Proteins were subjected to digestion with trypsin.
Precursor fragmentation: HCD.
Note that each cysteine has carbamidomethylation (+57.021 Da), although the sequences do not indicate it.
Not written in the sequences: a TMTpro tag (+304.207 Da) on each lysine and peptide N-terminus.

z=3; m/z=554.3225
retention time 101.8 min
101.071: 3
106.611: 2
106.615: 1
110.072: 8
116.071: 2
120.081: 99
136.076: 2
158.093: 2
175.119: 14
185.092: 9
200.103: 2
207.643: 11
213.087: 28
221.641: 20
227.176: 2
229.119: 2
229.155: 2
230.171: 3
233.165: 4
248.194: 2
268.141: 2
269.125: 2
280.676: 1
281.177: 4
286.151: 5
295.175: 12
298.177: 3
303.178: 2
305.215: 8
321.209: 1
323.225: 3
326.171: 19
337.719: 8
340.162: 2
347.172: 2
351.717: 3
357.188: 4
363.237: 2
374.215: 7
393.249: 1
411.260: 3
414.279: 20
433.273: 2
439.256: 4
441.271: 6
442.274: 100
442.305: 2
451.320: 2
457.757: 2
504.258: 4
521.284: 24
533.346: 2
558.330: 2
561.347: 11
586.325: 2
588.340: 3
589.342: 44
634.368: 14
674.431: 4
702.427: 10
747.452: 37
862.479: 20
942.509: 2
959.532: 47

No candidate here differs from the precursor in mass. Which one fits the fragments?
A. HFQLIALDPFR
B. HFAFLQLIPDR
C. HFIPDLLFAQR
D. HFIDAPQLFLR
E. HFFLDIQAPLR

(C)

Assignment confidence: almost certain
Explained peaks: [(175.12, "y1"), (303.18, "y2"), (374.22, "y3"), (521.28, "y4"), (634.37, "y5"), (747.45, "y6"), (862.48, "y7"), (959.53, "y8"), (442.27, "b1"), (221.64, "b1++"), (589.34, "b2"), (295.18, "b2++"), (702.43, "b3"), (351.72, "b3++"), (457.76, "b5++"), (158.09, "y1-NH3"), (286.15, "y2-NH3"), (357.19, "y3-NH3"), (504.26, "y4-NH3"), (942.51, "y8-NH3"), (414.28, "a1"), (561.35, "a2"), (674.43, "a3"), (185.09, "PD-CO internal"), (200.10, "AQ internal"), (213.09, "PD internal"), (227.18, "LL internal"), (229.12, "DL internal"), (326.17, "IPD internal"), (347.17, "FAQ internal"), (439.26, "IPDL internal"), (586.33, "PDLLF internal"), (101.07, "Imm-Q"), (110.07, "Imm-H"), (120.08, "Imm-F"), (305.22, "tag ion")]